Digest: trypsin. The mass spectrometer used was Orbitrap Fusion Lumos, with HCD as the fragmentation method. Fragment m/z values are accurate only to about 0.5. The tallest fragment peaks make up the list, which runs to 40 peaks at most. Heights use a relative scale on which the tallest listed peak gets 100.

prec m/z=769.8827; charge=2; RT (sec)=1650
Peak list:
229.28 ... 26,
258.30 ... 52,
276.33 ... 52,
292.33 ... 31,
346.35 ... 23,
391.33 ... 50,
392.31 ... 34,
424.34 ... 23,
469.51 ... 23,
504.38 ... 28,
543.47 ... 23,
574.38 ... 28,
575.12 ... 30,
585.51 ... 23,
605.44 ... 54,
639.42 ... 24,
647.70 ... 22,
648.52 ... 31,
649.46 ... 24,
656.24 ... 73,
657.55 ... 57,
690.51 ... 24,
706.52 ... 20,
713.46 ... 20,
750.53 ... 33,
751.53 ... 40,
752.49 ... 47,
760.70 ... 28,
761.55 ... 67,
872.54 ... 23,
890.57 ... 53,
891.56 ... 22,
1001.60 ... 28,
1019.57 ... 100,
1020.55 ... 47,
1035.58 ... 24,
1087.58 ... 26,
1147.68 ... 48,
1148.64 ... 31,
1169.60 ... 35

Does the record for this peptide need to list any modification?
No.

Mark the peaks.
{"y(2)+ +EK": 276.33, "y(3)+ +D": 391.33, "y(4)+ +I": 504.38, "y(5)+ +T": 605.44, "y(7)+ +GV": 761.55, "y(8)+ +E": 890.57, "y(9)+ +E": 1019.57, "y(10)+ +K": 1147.68, "y(10)++": 574.38, "y(11)++ +Y": 656.24, "y(12)++ +D": 713.46, "b(2)+ +ID": 229.28, "b(5)+ +YKE": 649.46, "b(9)+": 1035.58, "y(2)-H2O+": 258.30, "y(8)-H2O+": 872.54, "y(9)-H2O+": 1001.60, "y(8)+ isotope": 891.56, "y(9)+ isotope": 1020.55}

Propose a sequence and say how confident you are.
{"IDYKEEGVTIDEK": 0.99}